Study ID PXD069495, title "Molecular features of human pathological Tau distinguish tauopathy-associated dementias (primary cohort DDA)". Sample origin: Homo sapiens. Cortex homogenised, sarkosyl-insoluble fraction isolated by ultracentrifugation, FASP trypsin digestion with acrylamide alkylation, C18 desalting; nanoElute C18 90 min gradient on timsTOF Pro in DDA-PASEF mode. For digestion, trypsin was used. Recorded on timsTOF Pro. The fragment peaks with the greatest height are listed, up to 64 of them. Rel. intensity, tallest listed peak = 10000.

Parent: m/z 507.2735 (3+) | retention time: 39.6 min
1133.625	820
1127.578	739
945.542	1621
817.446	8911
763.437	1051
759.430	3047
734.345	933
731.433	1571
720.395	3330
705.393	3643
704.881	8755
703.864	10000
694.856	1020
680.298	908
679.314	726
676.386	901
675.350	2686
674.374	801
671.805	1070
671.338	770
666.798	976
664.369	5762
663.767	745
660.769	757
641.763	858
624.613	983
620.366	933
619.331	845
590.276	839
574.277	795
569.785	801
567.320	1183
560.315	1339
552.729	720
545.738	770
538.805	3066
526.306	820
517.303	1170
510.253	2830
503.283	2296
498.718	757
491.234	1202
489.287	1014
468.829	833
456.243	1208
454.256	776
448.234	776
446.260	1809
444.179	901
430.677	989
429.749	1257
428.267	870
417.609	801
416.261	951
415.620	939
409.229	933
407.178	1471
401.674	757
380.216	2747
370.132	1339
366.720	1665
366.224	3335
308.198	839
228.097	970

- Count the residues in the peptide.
  14 amino acid residues.

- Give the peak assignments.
  510.253 [y4]; 720.395 [y6 +PI]; 817.446 [y7 +P]; 409.229 [y7^2+]; 945.542 [y8 +K]; 1133.625 [y10 +ST]; 567.320 [y10^2+]; 675.350 [y12^2+ +SE]; 703.864 [y13^2+ +G]; 694.856 [y13-H2O^2+]; 308.198 [int(PPI)]; 671.338 [int(PPITFD)]

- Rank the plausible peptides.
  {"IGSESTKPPITFDK": 0.99}

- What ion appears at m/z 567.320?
  That peak, m/z 567.320, is y10^2+: the last 10 residues (STKPPITFDK), charge 2+.

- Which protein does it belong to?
  Protein MON2 homolog (MON2, Q7Z3U7), residues 1250 to 1263.

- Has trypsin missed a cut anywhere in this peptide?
  Missed sites: 0.